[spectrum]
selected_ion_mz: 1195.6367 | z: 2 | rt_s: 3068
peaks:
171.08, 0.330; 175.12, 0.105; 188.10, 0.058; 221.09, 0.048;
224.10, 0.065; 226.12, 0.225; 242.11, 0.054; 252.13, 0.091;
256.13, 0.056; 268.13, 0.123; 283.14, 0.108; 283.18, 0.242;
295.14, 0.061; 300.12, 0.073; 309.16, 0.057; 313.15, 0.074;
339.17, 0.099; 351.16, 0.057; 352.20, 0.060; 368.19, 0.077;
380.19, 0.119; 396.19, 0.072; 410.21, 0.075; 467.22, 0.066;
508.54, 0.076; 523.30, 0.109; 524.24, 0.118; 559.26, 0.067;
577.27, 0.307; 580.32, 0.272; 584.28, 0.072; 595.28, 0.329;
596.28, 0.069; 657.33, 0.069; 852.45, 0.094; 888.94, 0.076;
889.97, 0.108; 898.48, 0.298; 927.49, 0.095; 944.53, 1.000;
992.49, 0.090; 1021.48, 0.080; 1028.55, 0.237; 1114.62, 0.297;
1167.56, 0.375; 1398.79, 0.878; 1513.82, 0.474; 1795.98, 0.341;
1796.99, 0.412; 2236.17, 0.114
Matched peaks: 175.12 y1 +R | 523.30 y5 | 580.32 y6 +G | 944.53 y10 | 1114.62 y12 +GL | 1398.79 y15 +GLN | 1513.82 y16 +D | 1795.98 y19 +PGK | 898.48 y19 2+ | 2236.17 y25 | 252.13 b3 +GPP | 309.16 b4 +G | 396.19 b5 +S | 467.22 b6 +A | 524.24 b7 +G | 595.28 b8 +A | 992.49 b12 | 927.49 y10-NH3 | 889.97 y19-NH3 2+ | 577.27 b8-H2O | 368.19 a5 | 224.10 int(PGS-H2O) | 226.12 int(GAP) | 242.11 int(PGS) | 283.14 int(GAPG) | 283.18 int(PGK) | 313.15 int(PGSA) | 339.17 int(PPGS) | 410.21 int(PPGSA) | 1796.99 y19 isotope
Peptide call: GPPGSAGAPGKDGLNGLPGPIGPPGPR
Conf.: 0.99
Mods: none
Elemental formula: C105H168N32O32
Monoisotopic mass: 2389.2502 Da
Matched intensity: 75%
Protein match: Collagen alpha-1(I) chain (COL1A1, P02452)
Taxon: Homo sapiens
Neutral mass: 2389.259 Da
Order not fixed by the main ion series: G1-P2, P9-K11, G13-N15, G16-L17, P18-I21, P23-P26

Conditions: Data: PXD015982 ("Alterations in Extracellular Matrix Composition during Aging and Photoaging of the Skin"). The sample was taken from Homo sapiens. Cryo-milled skin was extracted step-wise into a cellular fraction (NaCl/CHAPS), a soluble ECM fraction (chaotrope) and an insoluble ECM fraction (CNBr digest). Each fraction was digested by FASP with trypsin and analysed by nanoLC C18 120-min gradient on an LTQ Orbitrap Velos with top-20 CID. Experimental condition: material: skin, hip; extract: insoluble ECM fraction (CNBr digest). The protein sample was treated with trypsin for digestion. These spectra were measured on LTQ Orbitrap Velos.